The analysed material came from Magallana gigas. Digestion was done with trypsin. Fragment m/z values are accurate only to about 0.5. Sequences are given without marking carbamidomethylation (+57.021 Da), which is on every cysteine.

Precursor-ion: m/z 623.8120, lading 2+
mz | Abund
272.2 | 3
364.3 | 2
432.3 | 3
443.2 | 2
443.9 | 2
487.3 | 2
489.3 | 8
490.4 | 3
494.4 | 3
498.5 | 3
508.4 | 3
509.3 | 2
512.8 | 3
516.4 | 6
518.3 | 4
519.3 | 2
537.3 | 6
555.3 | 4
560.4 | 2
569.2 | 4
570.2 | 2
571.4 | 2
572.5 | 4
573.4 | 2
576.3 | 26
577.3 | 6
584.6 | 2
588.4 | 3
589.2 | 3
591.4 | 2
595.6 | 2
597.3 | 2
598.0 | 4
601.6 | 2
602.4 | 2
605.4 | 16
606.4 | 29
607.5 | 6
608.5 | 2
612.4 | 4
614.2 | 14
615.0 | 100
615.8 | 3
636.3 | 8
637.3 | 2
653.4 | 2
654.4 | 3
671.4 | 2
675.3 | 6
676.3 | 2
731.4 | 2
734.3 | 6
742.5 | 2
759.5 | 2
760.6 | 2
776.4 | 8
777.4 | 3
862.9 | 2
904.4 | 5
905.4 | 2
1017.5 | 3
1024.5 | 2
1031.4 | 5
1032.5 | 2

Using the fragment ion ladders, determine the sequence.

Neutral precursor mass: 1245.609 Da, from m/z 623.8120 at charge 2+.

The y series goes from the C-terminus, and its starting value is water plus a proton (19.018):
y2 272.2: +253.2 = perhaps P + R (order unknown)
y3 432.3: +160.1 = C(+57.02)
y4 489.3: +57.0 = G
y5 576.3: +87.0 = S
y6 675.3: +99.0 = V
y7 776.4: +101.1 = T
y8 904.4: +128.0 = K/Q
y9 1017.5: +113.1 = L/I
From the end of the y ladder to the whole peptide (MH+): 229.1 = perhaps D + N, or K/Q + T (order unknown)

Sequence with mass gaps: [229.1]L(K/Q)TVSGC[253.2]. L = Leu or Ile.

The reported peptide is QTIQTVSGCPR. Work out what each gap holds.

229.1: QT, 229.106 by calculation
253.2: PR, 253.154 by calculation
Calculated mass 1245.614 Da; observed 1245.609 Da.

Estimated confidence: 99%
Peak labels: 272.2 [y2]; 432.3 [y3]; 489.3 [y4]; 490.4 [y4 iso1]; 555.3 [b5-NH3]; 576.3 [y5]; 577.3 [y5 iso1]; 615.0 [prec-H2O²⁺]; 653.4 [b6-H2O]; 654.4 [b6-NH3]; 671.4 [b6]; 675.3 [y6]; 676.3 [y6 iso1]; 776.4 [y7]; 777.4 [y7 iso1]; 904.4 [y8]; 905.4 [y8 iso1]; 1017.5 [y9]